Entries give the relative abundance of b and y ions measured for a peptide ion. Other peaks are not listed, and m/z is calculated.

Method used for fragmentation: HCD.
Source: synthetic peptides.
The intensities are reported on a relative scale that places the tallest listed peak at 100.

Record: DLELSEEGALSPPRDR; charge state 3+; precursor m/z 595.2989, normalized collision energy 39
[175.119, 69] y1
[229.118, 89] b2
[290.146, 5] y2
[320.680, 28] y5++
[358.161, 36] b3
[364.196, 20] y6++
[420.738, 6] y7++
[456.257, 13] y8++
[484.767, 50] y9++
[549.289, 40] y10++
[613.810, 28] y11++
[640.353, 21] y5
[657.326, 100] y12++
[713.868, 61] y13++
[727.385, 16] y6
[778.389, 40] y14++
[840.469, 6] y7

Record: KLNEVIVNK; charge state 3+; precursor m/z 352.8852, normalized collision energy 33
[147.113, 86] y1
[261.156, 100] y2
[356.229, 16] b3
[360.224, 46] y3
[473.308, 36] y4
[485.272, 29] b4
[584.340, 16] b5

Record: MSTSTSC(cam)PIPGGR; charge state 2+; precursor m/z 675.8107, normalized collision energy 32
[175.119, 3] y1
[219.080, 9] b2
[232.140, 2] y2
[289.162, 6] y3
[298.679, 1] y6++
[320.127, 4] b3
[378.695, 4] y7++
[386.215, 100] y4
[407.159, 2] b4
[422.211, 1] y8++
[472.735, 1] y9++
[499.299, 3] y5
[508.207, 1] b5
[516.251, 1] y10++
[566.774, 1] y11++
[595.239, 1] b6
[596.352, 81] y6
[755.270, 1] b7
[756.382, 28] y7
[843.414, 40] y8
[852.323, 1] b8
[944.462, 23] y9
[965.407, 1] b9
[1031.494, 20] y10
[1132.542, 10] y11
[1219.574, 7] y12

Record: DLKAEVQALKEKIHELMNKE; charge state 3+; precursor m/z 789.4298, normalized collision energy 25
[148.060, 100] y1
[229.118, 36] b2
[276.155, 19] y2
[428.250, 9] b4
[521.239, 10] y4
[557.293, 10] b5
[571.305, 9] y9++
[634.323, 12] y5
[677.390, 12] b12++
[756.416, 9] y12++
[784.420, 43] b7
[855.964, 12] y14++
[900.424, 10] y7
[905.498, 16] y15++
[923.525, 15] b16++
[968.541, 11] b9
[970.019, 21] y16++
[989.046, 15] b17++
[1005.538, 62] y17++
[1013.508, 16] y8

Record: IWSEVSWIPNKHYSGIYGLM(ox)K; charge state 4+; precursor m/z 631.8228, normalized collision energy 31
[147.113, 29] y1
[294.148, 17] y2
[300.171, 31] b2
[387.203, 8] b3
[407.232, 9] y3
[464.254, 12] y4
[508.594, 17] y13+++
[592.792, 5] y10++
[608.315, 8] y15+++
[615.314, 4] b5
[627.317, 17] y5
[637.326, 9] y16+++
[656.840, 5] y11++
[670.349, 10] y17+++
[713.363, 14] y18+++
[713.861, 7] y12++
[742.373, 34] y19+++
[762.387, 100] y13++
[797.423, 16] y7
[804.400, 9] y20+++
[818.929, 20] y14++
[884.455, 11] y8
[911.969, 10] y15++
[955.485, 23] y16++
[1005.019, 9] y17++
[1047.518, 10] y9
[1184.577, 7] y10
[1523.767, 5] y13

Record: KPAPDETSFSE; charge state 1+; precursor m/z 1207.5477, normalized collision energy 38
[148.060, 9] y1
[226.155, 60] b2
[235.092, 25] y2
[297.192, 100] b3
[382.161, 11] y3
[469.193, 9] y4
[509.272, 37] b5
[638.314, 28] b6
[739.362, 15] b7
[826.394, 11] b8
[911.363, 28] y8
[982.400, 5] y9
[1079.453, 10] y10

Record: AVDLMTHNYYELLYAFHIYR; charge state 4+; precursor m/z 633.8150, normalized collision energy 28
[171.113, 35] b2
[175.119, 7] y1
[286.140, 24] b3
[294.666, 6] y4++
[338.182, 7] y2
[368.200, 7] y5++
[399.224, 7] b4
[399.226, 7] y9+++
[403.719, 7] y6++
[451.266, 9] y3
[485.251, 32] y7++
[541.793, 15] y8++
[588.325, 24] y4
[598.335, 10] y9++
[634.649, 15] y14+++
[662.856, 9] y10++
[668.332, 20] y15+++
[712.012, 18] y16+++
[735.394, 28] y5
[744.388, 8] y11++
[749.707, 22] y17+++
[782.379, 15] b13++
[788.049, 100] y18+++
[806.431, 39] y6
[821.072, 6] y19+++
[825.919, 4] y12++
[882.941, 5] y13++
[951.470, 9] y14++
[969.494, 49] y7
[1001.994, 8] y15++
[1045.477, 4] b9
[1082.578, 13] y8
[1195.662, 3] y9

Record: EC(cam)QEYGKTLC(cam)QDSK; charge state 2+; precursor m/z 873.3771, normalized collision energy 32
[147.113, 11] y1
[234.145, 87] y2
[290.081, 37] b2
[349.172, 29] y3
[418.139, 24] b3
[547.182, 31] b4
[637.261, 65] y5
[750.345, 22] y6
[808.856, 21] y13++
[851.393, 61] y7
[1036.509, 100] y9
[1199.573, 76] y10
[1328.615, 24] y11
[1512.609, 25] b12

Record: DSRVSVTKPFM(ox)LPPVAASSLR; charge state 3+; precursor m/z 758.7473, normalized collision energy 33
[175.119, 6] y1
[203.066, 1] b2
[288.203, 1] y2
[359.167, 4] b3
[375.235, 1] y3
[400.735, 8] y8++
[437.243, 1] b8++
[449.261, 47] y9++
[458.236, 2] b4
[462.267, 2] y4
[485.769, 4] b9++
[533.304, 4] y5
[559.304, 1] b10++
[604.341, 12] y6
[632.821, 2] b11++
[644.336, 9] b6
[689.363, 4] b12++
[701.382, 4] y13++
[703.410, 5] y7
[737.890, 1] b13++
[745.384, 12] b7
[765.429, 1] y14++
[800.462, 34] y8
[835.950, 1] b15++
[871.469, 1] b16++
[873.479, 22] b8
[897.515, 100] y9
[909.003, 1] y17++
[970.532, 2] b9
[1010.599, 13] y10
[1117.600, 1] b10
[1157.635, 3] y11
[1264.635, 1] b11
[1304.703, 1] y12
[1377.719, 2] b12
[1401.756, 1] y13

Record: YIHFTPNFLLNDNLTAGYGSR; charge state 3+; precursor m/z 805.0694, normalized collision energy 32
[175.119, 13] y1
[319.172, 18] y3
[414.214, 22] b3
[437.216, 10] b7++
[482.236, 8] y4
[510.751, 21] b8++
[539.257, 33] y5
[561.282, 9] b4
[567.293, 10] b9++
[610.294, 48] y6
[662.330, 34] b5
[711.342, 100] y7
[824.426, 20] y8
[873.425, 24] b7
[938.469, 29] y9
[1020.494, 48] b8
[1053.496, 26] y10
[1133.578, 27] b9
[1167.539, 44] y11
[1246.662, 10] b10
[1280.623, 20] y12

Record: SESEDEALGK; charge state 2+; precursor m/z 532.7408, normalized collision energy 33
[147.113, 16] y1
[204.134, 34] y2
[217.082, 63] b2
[304.114, 4] b3
[317.218, 17] y3
[388.255, 12] y4
[424.703, 3] y8++
[517.298, 10] y5
[632.325, 30] y6
[761.368, 13] y7
[848.400, 100] y8

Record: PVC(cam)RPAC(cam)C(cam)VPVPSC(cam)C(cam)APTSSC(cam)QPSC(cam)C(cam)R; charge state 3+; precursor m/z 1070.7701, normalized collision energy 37
[175.119, 11] y1
[197.128, 12] b2
[335.150, 11] y2
[357.159, 5] b3
[421.194, 7] b7++
[495.180, 4] y3
[501.209, 30] b8++
[513.260, 17] b4
[550.744, 13] b9++
[582.212, 6] y4
[599.270, 10] b10++
[670.263, 6] y11++
[679.265, 76] y5
[681.350, 4] b6
[807.324, 12] y6
[841.381, 6] b7
[967.354, 18] y7
[1001.411, 23] b8
[1054.386, 20] y8
[1100.480, 32] b9
[1141.418, 25] y9
[1242.466, 11] y10
[1296.601, 45] b11
[1339.519, 100] y11
[1410.556, 19] y12
[1570.587, 7] y13
[1817.649, 3] y15
[1914.702, 11] y16

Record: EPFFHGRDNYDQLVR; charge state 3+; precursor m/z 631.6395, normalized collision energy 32
[175.119, 25] y1
[227.103, 3] b2
[258.169, 2] y4++
[274.187, 5] y2
[387.271, 5] y3
[515.330, 35] y4
[521.239, 2] b4
[589.799, 4] y9++
[618.310, 100] y10++
[630.357, 15] y5
[686.839, 92] y11++
[689.794, 3] b11++
[760.374, 42] y12++
[793.420, 8] y6
[833.908, 44] y13++
[882.434, 6] y14++
[907.463, 8] y7
[1022.490, 6] y8

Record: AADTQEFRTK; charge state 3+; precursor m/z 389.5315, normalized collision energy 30
[143.081, 41] b2
[147.113, 9] y1
[248.160, 8] y2
[258.108, 9] b3
[276.169, 5] y4++
[359.156, 4] b4
[404.262, 16] y3
[404.719, 18] y6++
[455.243, 50] y7++
[512.757, 52] y8++
[548.275, 32] y9++
[551.330, 65] y4
[680.373, 100] y5
[808.431, 55] y6
[909.479, 15] y7
[1024.506, 1] y8